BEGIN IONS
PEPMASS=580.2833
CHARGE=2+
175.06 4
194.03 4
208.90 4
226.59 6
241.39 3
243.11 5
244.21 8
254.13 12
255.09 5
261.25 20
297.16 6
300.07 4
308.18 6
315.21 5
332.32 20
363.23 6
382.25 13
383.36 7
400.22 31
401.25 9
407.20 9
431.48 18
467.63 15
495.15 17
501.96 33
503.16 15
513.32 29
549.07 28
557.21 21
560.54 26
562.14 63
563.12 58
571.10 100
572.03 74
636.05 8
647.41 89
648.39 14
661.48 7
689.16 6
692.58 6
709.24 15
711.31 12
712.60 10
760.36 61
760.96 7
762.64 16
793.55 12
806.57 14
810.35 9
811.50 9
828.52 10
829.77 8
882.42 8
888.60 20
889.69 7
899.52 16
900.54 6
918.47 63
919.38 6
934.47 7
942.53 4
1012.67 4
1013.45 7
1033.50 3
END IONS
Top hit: unidentified

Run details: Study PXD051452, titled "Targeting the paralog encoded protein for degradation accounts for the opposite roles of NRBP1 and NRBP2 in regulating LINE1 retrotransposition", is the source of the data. The sample derives from Homo sapiens. Sample conditions: strain: MCF-7; material: cells; extract: immunoprecipitate, in-gel trypsin digest. Digested with trypsin. Expect fragment mass errors of up to 0.5 m/z.